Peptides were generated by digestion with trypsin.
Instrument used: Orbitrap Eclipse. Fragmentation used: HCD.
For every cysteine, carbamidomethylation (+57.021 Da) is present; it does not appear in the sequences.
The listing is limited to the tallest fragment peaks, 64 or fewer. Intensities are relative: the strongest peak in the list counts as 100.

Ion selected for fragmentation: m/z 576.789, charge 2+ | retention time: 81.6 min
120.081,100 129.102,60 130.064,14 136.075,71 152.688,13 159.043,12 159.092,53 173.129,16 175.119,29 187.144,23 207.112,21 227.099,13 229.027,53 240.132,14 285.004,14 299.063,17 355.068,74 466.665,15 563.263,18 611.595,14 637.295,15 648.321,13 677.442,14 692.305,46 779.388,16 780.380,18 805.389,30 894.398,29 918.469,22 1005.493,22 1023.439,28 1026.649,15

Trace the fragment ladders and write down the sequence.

The precursor ion at m/z 576.789 carries charge 2+, so its neutral mass is 1151.563 Da.

The y-ion series, read from the C-terminus, with a start of 19.018 (water plus a proton):
y1 175.119: +156.101 = R
y? 563.263: +388.144 = residues not identified by this step
y? 692.305: +129.042 = E
y? 805.389: +113.084 = L/I
y? 918.469: +113.080 = L/I
y? 1005.493: +87.024 = S
From the last y ion to the whole peptide (MH+): 147.08 = F

Putting the steps together: FSLLE[388.144]R. This is not a full sequence. L = Leu or Ile.

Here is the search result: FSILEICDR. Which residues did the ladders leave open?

The gap of 388.144 is IC[+57.0215]D, calculated 388.142.
Its calculated mass is 1151.564 Da, and the precursor gives 1151.563.

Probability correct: 99%
Assignments: 120.081 immonium F, 692.305 y5, 805.389 y6, 175.119 y1, 1005.493 y8, 918.469 y7, 207.112 a2, 563.263 y4